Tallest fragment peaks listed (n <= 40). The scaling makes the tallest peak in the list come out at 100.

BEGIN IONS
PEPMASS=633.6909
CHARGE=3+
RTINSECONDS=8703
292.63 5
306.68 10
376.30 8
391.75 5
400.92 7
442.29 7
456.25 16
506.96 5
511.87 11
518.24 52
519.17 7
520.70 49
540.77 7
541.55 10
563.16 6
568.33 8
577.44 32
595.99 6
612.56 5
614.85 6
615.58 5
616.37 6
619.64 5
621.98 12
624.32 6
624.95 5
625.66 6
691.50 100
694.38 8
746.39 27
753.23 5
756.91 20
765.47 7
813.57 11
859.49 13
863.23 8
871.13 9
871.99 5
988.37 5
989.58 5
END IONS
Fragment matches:
| m/z | ion |
|---|---|
| 518.24 | y4 |
| 746.39 | y6 |
| 859.49 | y7 |
| 306.68 | b3 2+ |
| 391.75 | b5 2+ |
| 456.25 | b6 2+ |
| 520.70 | b7 2+ |
| 577.44 | b8 2+ |
| 691.50 | b10 2+ |
| 756.91 | b11 2+ |
| 813.57 | b12 2+ |
| 863.23 | b13 2+ |
| 616.37 | y5-NH3 |
| 694.38 | b4-NH3 |
| 765.47 | b5-NH3 |
| 511.87 | b7-H2O 2+ |
| 519.17 | y4 13C |
Putative peptide: (tmt)-RPEVAEELLDMLVR (confidence 0.99)
Calculated monoisotopic mass: 1898.0498 Da
Precursor error: +0.6 ppm
Explained intensity: 72%
Backbone bonds with an ion: 9 of 13
Protein: UBA domain-containing protein (PAPYR_2209, A0ABQ8USX9)
Residues: 1001-1014
Observed mass: 1898.051 Da
Stretches of unproven order: R1-E3, V4-A5, L9-D10

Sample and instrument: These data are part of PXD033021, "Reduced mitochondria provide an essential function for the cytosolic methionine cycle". This one is from Paratrimastix pyriformis. Experimental condition: material: cells; tmt channels: differential centrifugation subcellular fractions (LOPIT). Digestion of the proteins employed trypsin. Note that the data were acquired on Orbitrap Fusion with CID fragmentation. Fragment tolerance: 0.5 m/z.